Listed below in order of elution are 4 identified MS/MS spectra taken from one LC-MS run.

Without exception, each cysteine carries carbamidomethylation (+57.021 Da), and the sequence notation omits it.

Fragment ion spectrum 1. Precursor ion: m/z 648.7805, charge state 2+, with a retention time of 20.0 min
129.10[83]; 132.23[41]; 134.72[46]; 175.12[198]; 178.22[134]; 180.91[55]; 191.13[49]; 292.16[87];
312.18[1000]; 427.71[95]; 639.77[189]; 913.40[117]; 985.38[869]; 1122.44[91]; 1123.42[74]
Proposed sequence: [Gln->pyro-Glu]-QSDEVGDRDHR
ID confidence: very likely, 90%
Fragment matches:
y1	175.12
y2	312.18
y7(2+)	427.71
p-H2O(2+)	639.77
b9	985.38
b10	1122.44

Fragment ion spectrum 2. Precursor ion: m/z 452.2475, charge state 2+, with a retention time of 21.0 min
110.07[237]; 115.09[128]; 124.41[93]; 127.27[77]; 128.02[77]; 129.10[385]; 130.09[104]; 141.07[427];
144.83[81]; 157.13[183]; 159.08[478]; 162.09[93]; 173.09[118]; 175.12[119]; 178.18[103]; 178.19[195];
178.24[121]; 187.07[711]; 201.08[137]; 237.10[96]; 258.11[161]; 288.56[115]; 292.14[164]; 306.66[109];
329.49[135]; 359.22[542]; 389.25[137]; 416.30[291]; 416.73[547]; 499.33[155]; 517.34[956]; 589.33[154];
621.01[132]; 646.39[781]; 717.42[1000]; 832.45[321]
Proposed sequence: ADAETLRK
ID confidence: near certain, 99%
Fragment matches:
y1-H2O	129.10
y1-NH3	130.09
a2	159.08
int AE-CO	173.09
b2	187.07
int AE	201.08
b3	258.11
y6(2+)	359.22
y3	416.30
y7(2+)	416.73
y4-H2O	499.33
y4	517.34
y5	646.39
y6	717.42
y7	832.45

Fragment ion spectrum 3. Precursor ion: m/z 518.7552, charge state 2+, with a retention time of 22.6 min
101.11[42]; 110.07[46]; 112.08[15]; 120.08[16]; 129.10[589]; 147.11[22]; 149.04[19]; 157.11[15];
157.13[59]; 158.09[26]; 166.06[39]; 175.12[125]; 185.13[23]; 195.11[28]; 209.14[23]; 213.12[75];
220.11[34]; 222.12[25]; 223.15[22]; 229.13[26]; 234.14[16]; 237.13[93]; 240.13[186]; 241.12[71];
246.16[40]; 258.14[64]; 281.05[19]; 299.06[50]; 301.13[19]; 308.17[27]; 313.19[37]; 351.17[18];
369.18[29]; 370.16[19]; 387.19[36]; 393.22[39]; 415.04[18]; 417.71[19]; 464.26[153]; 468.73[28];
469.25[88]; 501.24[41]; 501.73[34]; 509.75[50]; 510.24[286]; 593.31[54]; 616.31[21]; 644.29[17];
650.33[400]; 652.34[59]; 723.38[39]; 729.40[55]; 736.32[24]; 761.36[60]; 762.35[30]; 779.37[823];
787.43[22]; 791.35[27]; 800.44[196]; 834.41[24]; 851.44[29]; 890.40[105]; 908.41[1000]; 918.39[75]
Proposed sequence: KEEGEAFAR
ID confidence: near certain, 99%
Fragment matches:
a1	101.11
imm F	120.08
y1-H2O	157.11
y1-NH3	158.09
y1	175.12
y2-NH3	229.13
b2-H2O	240.13
b2-NH3	241.12
y2	246.16
b2	258.14
b3-H2O	369.18
b3-NH3	370.16
b3	387.19
y3	393.22
y4	464.26
p-H2O(2+)	509.75
p-NH3(2+)	510.24
y5	593.31
b6	644.29
y6	650.33
y7-H2O	761.36
y7	779.37
b7	791.35
y8-H2O	890.40
y8	908.41
Likely interfering peptide: ALQAPHSPSK (2+), giving y1 147.11, b2 185.13, y2 234.14, b3 313.19, y6 652.34, y7 723.38, y8 851.44

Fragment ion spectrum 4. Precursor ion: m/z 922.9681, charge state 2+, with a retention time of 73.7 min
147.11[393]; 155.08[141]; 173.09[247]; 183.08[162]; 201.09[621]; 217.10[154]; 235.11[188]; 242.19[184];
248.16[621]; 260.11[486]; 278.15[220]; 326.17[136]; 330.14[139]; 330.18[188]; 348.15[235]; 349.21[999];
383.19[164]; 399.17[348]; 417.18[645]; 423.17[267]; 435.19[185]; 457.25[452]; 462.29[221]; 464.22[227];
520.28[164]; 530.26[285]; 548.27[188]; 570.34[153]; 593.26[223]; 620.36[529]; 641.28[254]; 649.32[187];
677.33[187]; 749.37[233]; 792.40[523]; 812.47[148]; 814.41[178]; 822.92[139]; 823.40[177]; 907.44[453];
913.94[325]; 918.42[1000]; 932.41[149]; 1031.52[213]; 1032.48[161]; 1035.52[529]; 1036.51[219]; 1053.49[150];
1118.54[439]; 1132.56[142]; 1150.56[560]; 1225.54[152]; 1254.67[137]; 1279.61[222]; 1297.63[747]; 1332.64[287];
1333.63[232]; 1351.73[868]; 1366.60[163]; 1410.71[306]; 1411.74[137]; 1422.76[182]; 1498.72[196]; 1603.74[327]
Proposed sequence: LKGDVDVSLPEVEGEMK
ID confidence: near certain, 99%
Fragment matches:
y1	147.11
b2	242.19
y2	278.15
y4	464.22
y5	593.26
y8	918.42
y9	1031.52
y10	1118.54
y12	1332.64
y15	1603.74
Likely interfering peptide: EAFSLFDKDGDGTITTK (2+), giving b2 201.09, y2 248.16, b3 348.15, y3 349.21, b4 435.19, y4 462.29, b5 548.27, y6 620.36, y8 792.40, y9 907.44, b9 1053.49, y11 1150.56, b11 1225.54, y12 1297.63, y13 1410.71

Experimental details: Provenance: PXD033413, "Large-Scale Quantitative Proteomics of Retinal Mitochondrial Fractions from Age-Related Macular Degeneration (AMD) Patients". Biological source: Homo sapiens. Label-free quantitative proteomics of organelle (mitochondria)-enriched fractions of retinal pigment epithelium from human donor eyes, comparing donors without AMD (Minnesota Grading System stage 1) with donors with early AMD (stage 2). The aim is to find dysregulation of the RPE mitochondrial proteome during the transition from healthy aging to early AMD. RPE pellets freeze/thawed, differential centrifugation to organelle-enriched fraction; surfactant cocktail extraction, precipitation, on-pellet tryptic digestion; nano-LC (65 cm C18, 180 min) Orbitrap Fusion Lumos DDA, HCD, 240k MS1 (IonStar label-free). Sample details: material: retinal pigment epithelium, organelle-enriched fraction; clinical group: no AMD (Minnesota Grading System stage 1). The peptides come from proteins digested with trypsin. Spectrometer: Orbitrap Fusion Lumos.